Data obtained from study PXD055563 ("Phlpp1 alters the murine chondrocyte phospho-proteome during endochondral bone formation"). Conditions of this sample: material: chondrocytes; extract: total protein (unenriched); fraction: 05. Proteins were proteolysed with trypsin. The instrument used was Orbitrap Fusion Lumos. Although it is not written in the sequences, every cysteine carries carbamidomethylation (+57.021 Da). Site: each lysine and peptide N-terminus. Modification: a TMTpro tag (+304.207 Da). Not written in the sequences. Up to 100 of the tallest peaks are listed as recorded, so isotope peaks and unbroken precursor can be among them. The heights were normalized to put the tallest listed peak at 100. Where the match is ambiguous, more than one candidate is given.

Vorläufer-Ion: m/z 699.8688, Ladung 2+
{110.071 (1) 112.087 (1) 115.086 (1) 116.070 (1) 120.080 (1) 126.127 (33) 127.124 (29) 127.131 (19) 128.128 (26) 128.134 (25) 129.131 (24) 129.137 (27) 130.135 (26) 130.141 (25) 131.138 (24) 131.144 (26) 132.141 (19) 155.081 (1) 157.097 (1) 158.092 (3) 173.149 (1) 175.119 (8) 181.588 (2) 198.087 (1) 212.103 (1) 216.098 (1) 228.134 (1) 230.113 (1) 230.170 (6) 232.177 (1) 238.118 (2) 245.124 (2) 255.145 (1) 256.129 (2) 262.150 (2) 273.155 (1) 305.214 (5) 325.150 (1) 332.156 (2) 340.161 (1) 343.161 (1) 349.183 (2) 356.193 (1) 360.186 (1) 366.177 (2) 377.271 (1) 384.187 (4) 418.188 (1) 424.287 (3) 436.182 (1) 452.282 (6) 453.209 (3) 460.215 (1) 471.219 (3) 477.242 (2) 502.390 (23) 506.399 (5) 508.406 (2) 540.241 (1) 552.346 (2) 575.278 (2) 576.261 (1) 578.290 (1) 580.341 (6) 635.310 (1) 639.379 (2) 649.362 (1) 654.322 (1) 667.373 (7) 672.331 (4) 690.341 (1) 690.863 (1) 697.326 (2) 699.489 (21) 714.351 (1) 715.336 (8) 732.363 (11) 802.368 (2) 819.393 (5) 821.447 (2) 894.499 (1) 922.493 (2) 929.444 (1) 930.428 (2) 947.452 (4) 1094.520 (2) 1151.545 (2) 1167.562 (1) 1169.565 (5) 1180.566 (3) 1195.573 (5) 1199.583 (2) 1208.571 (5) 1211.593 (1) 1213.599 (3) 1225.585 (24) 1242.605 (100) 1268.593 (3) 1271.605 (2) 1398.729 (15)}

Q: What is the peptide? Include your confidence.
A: {"FQSPGTQSSR": 0.99}

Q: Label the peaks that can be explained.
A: [(175.119, "y1"), (262.150, "y2"), (349.183, "y3"), (477.242, "y4"), (578.290, "y5"), (635.310, "y6"), (732.363, "y7"), (819.393, "y8"), (947.452, "y9"), (452.282, "b1"), (580.341, "b2"), (667.373, "b3"), (821.447, "b5"), (922.493, "b6"), (158.092, "y1-NH3"), (245.124, "y2-NH3"), (332.156, "y3-NH3"), (460.215, "y4-NH3"), (714.351, "y7-H2O"), (715.336, "y7-NH3"), (802.368, "y8-NH3"), (929.444, "y9-H2O"), (930.428, "y9-NH3"), (649.362, "b3-H2O"), (424.287, "a1"), (552.346, "a2"), (639.379, "a3"), (894.499, "a6"), (690.863, "precursor-H2O^2"), (1398.729, "precursor"), (238.118, "internal-PGT-H2O"), (256.129, "internal-PGT"), (343.161, "internal-SPGT"), (384.187, "internal-PGTQ"), (471.219, "internal-PGTQS"), (112.087, "immonium R-NH3"), (120.080, "immonium F"), (305.214, "cleaved tag"), (126.127, "reporter ion"), (127.124, "reporter ion"), (127.131, "reporter ion"), (128.128, "reporter ion"), (128.134, "reporter ion"), (129.131, "reporter ion"), (129.137, "reporter ion"), (130.135, "reporter ion"), (130.141, "reporter ion"), (131.138, "reporter ion"), (131.144, "reporter ion"), (132.141, "reporter ion")]

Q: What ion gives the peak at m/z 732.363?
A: The peak at m/z 732.363 comes from y7, that is, the last 7 residues (PGTQSSR), charge 1+.